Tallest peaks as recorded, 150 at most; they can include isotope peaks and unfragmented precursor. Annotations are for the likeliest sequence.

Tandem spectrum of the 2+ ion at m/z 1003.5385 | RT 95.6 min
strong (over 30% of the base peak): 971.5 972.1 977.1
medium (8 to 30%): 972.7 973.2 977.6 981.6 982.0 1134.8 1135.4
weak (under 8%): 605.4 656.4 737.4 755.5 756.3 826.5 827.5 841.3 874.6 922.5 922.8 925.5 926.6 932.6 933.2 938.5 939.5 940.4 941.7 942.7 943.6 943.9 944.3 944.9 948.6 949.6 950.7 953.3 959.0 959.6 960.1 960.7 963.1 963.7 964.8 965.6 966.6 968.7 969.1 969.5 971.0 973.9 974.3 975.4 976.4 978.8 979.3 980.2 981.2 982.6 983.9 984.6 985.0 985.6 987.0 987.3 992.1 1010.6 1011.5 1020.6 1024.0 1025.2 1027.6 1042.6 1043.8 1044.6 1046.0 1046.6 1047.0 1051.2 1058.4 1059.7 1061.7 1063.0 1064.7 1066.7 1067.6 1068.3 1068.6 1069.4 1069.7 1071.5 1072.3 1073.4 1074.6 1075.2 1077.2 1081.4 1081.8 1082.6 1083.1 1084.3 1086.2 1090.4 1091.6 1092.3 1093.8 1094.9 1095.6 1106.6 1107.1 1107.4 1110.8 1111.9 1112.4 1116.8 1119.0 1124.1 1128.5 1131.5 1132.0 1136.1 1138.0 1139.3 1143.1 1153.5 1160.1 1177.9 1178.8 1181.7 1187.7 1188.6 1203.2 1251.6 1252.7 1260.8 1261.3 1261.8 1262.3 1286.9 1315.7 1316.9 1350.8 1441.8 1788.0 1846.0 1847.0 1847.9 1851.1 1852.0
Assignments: y8 925.5 | y10 +AA 1067.6 | y12 +AI 1251.6 | y13 +V 1350.8 | b3 +(+304.21)-SYT 656.4 | b4 +V 755.5 | b5 +A 826.5 | b6 +I 939.5 | b7 +A 1010.6 | b8 +A 1081.8 | b10 +YA 1315.7 | b4-18 737.4 | b5 M+1 827.5 | b6 M+1 940.4 | b7 M+1 1011.5 | y12 M+1 1252.7 | b10 M+1 1316.9
Best match: (+304.21)-SYTVAIAAYALAQM(+15.99)GR
Chance of being right: 0.90
Formula: C83[13C]7H145N21[15N]2O26S
Theoretical neutral mass: 2005.0627 Da
Precursor error: -0.1 ppm
Backbone bonds with an ion: 7 of 15
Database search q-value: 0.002
Residues whose order the peaks leave open: S1-T3, Y9-A10, L11-R16

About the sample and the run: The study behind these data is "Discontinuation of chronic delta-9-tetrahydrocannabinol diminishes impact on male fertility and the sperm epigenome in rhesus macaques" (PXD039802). Taxon: Macaca mulatta. Experimental condition: run type: fraction series; material: seminal fluid; mixed conditions: pre-THC, moderate THC, heavy THC and post-discontinuation samples plus pooled reference. The peptides result from digestion with trypsin. The peptides were measured on Orbitrap Fusion. The fragment scans are low resolution (about ±0.5 m/z).